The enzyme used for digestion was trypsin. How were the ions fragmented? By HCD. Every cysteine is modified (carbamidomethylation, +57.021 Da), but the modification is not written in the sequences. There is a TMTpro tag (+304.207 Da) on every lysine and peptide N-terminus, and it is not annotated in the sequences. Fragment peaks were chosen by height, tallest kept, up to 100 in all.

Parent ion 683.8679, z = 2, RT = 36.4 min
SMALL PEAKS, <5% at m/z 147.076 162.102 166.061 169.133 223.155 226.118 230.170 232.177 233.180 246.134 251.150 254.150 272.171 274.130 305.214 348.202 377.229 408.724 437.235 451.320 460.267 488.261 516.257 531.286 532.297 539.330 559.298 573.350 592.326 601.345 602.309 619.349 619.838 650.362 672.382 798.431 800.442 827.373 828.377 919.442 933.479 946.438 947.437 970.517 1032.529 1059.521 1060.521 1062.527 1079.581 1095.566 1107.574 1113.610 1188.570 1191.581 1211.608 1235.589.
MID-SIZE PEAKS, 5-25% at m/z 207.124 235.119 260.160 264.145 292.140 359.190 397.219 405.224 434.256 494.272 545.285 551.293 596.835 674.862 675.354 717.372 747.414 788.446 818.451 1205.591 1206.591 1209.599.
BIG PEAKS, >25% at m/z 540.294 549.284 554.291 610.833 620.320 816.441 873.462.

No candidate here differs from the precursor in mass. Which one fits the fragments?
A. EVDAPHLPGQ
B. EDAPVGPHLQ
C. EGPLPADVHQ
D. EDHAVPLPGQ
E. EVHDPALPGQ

B, peptide EDAPVGPHLQ. Matched b and y ions stand at 6 for A, 19 for B, 4 for C, 6 for D and 4 for E.

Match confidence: confident
Marked peaks: 147.076 [y1+], 260.160 [y2+], 397.219 [y3+], 494.272 [y4+], 551.293 [y5+], 650.362 [y6+], 747.414 [y7+], 818.451 [y8+], 933.479 [y9+], 434.256 [b1+], 549.284 [b2+], 620.320 [b3+], 717.372 [b4+], 816.441 [b5+], 873.462 [b6+], 970.517 [b7+], 1107.574 [b8+], 554.291 [b8++], 610.833 [b9++], 602.309 [b3-H2O+], 798.431 [b5-H2O+], 545.285 [b8-H2O++], 592.326 [a3+], 788.446 [a5+], 1079.581 [a8+], 674.862 [prec-H2O++], 675.354 [prec-NH3++], 207.124 [int(PH-CO)], 223.155 [int(HL-CO)], 235.119 [int(PH)], 251.150 [int(HL)], 254.150 [int(PVG)], 292.140 [int(GPH)], 348.202 [int(PHL)], 405.224 [int(GPHL)], 488.261 [int(PVGPH)], 601.345 [int(PVGPHL)], 305.214 [intact tag]